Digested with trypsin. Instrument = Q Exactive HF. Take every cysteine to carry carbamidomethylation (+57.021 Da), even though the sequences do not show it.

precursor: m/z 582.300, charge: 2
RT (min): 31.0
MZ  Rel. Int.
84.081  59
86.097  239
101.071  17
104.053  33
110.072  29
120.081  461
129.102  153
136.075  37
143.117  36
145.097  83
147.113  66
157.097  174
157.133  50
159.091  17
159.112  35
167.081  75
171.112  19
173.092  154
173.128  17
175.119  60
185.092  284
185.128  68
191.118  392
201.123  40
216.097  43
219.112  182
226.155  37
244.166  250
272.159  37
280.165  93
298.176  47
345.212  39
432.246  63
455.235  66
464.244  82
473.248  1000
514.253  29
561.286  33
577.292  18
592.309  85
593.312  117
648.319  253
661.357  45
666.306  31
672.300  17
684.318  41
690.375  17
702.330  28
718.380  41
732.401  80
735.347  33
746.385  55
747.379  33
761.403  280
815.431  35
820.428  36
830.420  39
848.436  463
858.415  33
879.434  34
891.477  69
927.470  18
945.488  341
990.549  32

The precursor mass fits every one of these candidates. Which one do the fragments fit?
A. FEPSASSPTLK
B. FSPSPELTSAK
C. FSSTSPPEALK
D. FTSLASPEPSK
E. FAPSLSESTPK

E

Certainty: 0.99
Peak identities:
m/z 84.08: imm K-NH3
m/z 86.10: imm L/I
m/z 120.08: imm F
m/z 129.10: y1-H2O
m/z 147.11: y1
m/z 157.10: PS-CO internal
m/z 167.08: PS-H2O internal
m/z 173.13: SL-CO internal
m/z 185.09: PS internal
m/z 191.12: a2
m/z 201.12: SL internal
m/z 219.11: b2
m/z 226.16: y2-H2O
m/z 244.17: y2
m/z 280.17: PSL-H2O internal
m/z 298.18: PSL internal
m/z 345.21: y3
m/z 432.25: y4
m/z 464.24: y9-H2O(2+)
m/z 473.25: y9(2+)
m/z 514.25: PSLSE internal
m/z 561.29: y5
m/z 648.32: y6
m/z 761.40: y7
m/z 830.42: y8-H2O
m/z 848.44: y8
m/z 927.47: y9-H2O
m/z 945.49: y9